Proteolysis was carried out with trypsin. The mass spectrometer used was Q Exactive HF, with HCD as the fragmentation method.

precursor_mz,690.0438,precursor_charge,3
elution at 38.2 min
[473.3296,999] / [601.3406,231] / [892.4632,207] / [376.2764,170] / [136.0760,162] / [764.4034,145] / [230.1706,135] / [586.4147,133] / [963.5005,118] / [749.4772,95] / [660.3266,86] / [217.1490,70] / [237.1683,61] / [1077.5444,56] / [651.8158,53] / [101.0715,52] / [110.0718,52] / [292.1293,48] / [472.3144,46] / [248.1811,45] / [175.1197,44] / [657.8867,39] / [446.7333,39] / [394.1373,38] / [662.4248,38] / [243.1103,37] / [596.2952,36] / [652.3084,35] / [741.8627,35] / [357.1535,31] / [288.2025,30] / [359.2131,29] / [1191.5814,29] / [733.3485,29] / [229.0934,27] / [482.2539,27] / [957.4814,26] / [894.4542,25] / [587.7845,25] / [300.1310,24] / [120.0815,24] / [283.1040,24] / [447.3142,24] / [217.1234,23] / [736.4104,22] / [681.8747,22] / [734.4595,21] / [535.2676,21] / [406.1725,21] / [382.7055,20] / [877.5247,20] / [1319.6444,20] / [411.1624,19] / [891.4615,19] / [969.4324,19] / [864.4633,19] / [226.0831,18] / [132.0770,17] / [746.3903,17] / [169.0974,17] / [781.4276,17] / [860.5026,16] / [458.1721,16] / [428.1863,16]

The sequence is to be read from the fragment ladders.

The precursor appears at m/z 690.0438 with charge 3+; its neutral mass is 2067.110 Da.

In the y series, reading runs from the C-terminus and begins at water plus a proton (19.018):
y1 376.2764: +357.2586 = K(+229.16)
y2 473.3296: +97.0532 = P
y3 586.4147: +113.0851 = L/I
y4 749.4772: +163.0625 = Y
Whole peptide (MH+) minus the last y ion: 1318.64 = an unresolved gap

From a start of one proton (1.007), the b ions read from the N-terminal end:
b1 359.2131: +358.2058 = E with the terminal +229.16
b3 601.3406: +242.1275 = a mass that would fit E + L/I
b4 764.4034: +163.0628 = Y
b5 892.4632: +128.0598 = Q
b6 963.5005: +71.0373 = A
b7 1077.5444: +114.0439 = N
b8 1191.5814: +114.0370 = N
b9 1319.6444: +128.0630 = Q

So far the sequence reads [+229.1629]-E(242.1275 Da)YQANNQYLPK[+229.1629], with masses in place of the unread parts. Any L could be I.

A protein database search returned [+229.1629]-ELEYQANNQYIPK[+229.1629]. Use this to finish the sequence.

242.1275 = LE (calculated 242.127)
Peptide mass: 2067.104 Da (calculated).

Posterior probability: 99%
Assigned peaks:
- imm(Q), 101.0715
- imm(Y), 136.0760
- NN internal, 229.0934
- whole tag, 230.1706
- y2 2+, 237.1683
- NQ internal, 243.1103
- YQ internal, 292.1293
- ANN internal, 300.1310
- NNQ internal, 357.1535
- b1, 359.2131
- y1, 376.2764
- NQY internal, 406.1725
- QANN internal, 428.1863
- y2, 473.3296
- y3, 586.4147
- b3, 601.3406
- a4, 736.4104
- b4-H2O, 746.3903
- y4, 749.4772
- b4, 764.4034
- y5-NH3, 860.5026
- a5, 864.4633
- b5, 892.4632
- b6, 963.5005
- b7, 1077.5444
- b8, 1191.5814
- b9, 1319.6444